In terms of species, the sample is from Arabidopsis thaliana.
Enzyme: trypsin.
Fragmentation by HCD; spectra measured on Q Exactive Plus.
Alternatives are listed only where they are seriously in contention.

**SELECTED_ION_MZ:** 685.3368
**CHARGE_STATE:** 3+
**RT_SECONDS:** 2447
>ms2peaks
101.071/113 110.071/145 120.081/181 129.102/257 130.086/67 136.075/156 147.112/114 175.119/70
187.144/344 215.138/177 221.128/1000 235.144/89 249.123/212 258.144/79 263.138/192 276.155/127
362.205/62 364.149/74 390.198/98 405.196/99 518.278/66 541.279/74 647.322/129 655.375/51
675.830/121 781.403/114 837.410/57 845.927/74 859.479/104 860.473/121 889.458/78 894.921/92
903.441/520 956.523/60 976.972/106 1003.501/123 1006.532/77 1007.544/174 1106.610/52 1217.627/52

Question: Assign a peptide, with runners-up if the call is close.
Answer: TFDESKETINK[+114.0429]EIEEK
Conf.: 99%

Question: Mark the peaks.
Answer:
* 120.081 = Imm-F
* 129.102 = y1-H2O
* 130.086 = y1-NH3
* 147.112 = y1
* 187.144 = internal TI-CO
* 215.138 = internal TI
* 221.128 = a2
* 249.123 = b2
* 258.144 = y2-H2O
* 276.155 = y2
* 364.149 = b3
* 405.196 = y3
* 518.278 = y4
* 647.322 = y5
* 781.403 = y12^2+
* 837.410 = y13-NH3^2+
* 845.927 = y13^2+
* 889.458 = y6
* 894.921 = y14-NH3^2+
* 903.441 = y14^2+
* 976.972 = y15^2+
* 1003.501 = y7
* 1217.627 = y9

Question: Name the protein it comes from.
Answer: Plasma membrane-associated cation-binding protein 1 (PCAP1, Q96262), residues 32 to 47 (not unique: other genes encoding it, 3).